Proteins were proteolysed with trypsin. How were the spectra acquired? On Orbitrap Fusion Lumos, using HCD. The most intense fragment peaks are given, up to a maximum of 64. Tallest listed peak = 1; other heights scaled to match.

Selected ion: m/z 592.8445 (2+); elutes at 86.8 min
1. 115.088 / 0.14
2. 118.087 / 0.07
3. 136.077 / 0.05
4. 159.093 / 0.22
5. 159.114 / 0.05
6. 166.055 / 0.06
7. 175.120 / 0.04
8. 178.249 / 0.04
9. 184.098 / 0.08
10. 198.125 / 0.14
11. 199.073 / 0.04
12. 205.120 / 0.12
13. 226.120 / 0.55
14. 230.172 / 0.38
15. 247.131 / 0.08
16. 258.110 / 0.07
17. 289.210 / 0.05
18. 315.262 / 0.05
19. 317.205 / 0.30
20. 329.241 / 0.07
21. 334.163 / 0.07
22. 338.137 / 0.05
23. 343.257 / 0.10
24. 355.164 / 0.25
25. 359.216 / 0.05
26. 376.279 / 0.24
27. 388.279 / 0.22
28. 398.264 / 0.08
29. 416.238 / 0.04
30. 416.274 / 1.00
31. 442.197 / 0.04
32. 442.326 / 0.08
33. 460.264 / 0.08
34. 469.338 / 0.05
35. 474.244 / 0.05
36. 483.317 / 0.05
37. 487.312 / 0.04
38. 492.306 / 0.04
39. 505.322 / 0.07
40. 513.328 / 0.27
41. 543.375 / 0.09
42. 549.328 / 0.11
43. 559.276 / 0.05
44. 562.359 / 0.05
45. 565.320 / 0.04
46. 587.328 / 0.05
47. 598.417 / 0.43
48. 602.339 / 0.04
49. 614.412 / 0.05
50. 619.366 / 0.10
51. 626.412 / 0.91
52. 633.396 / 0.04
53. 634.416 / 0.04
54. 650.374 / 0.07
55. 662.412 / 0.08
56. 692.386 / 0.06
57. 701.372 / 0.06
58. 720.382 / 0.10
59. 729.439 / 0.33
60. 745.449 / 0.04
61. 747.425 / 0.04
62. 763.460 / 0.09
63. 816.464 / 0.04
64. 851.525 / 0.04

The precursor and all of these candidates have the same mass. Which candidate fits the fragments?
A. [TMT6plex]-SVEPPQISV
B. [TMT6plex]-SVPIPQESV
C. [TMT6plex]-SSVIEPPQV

Answer: B
Count of matched b and y ions: 4 for A, 9 for B and 2 for C.

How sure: 0.99
Explained peaks:
118.09 → y1
205.12 → y2
334.16 → y3
559.28 → y5
317.21 → b1
416.27 → b2
513.33 → b3
626.41 → b4
851.53 → b6
398.26 → b2-H2O
289.21 → a1
388.28 → a2
598.42 → a4
355.16 → PQE internal
442.20 → PQES internal
230.17 → tag ion